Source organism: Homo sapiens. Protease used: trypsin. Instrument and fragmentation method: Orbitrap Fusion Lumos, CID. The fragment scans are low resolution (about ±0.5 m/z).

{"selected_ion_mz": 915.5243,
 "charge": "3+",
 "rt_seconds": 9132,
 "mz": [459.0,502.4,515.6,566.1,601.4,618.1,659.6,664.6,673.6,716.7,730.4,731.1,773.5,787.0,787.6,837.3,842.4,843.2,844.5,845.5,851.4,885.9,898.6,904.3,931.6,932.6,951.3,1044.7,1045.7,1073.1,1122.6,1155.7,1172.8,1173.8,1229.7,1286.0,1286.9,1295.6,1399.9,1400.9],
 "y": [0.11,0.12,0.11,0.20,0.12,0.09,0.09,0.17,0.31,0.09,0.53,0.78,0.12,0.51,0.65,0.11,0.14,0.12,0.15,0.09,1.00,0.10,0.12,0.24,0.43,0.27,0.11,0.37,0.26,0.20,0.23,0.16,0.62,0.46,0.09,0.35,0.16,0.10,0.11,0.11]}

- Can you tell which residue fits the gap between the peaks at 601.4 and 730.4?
  That is a gap of 129.0, so it matches glutamate (E) (residue mass 129.0).

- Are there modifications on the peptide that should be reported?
  Yes, record a TMT 6/10/11-plex tag on the N-terminus and a TMT 6/10/11-plex tag on K1.

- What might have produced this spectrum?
  (tmt)-K(tmt)AEELTSQNIQLSNEVTLLR
How sure: 0.99
Other possibilities: none in contention

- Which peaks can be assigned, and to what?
  b11^2 at 851.4 | b3 at 787.6 | y10 or b17^2 at 1172.8 | y6 at 730.4 | b10^2 at 787.0 | y8 at 931.6 | y9 at 1044.7 | b19^2 or y11 at 1286.0 | b8^2 at 673.6 | y8 isotope at 932.6 | y9 isotope at 1045.7 | b16^2 at 1122.6 | b15^2 at 1073.1 | b6^2 at 566.1 | y10-17 at 1155.7 | y7 at 844.5 | y4 at 502.4 | y5 at 601.4 | b4-18 or b12-18^2 at 898.6 | b13^2 at 951.3 | y12 isotope at 1400.9 | y12 at 1399.9 | b5^2 at 515.6 | b4^2 at 459.0 | y7 isotope at 845.5

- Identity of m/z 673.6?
  That peak, m/z 673.6, is b8^2: the first 8 residues (KAEELTSQ), charge 2+.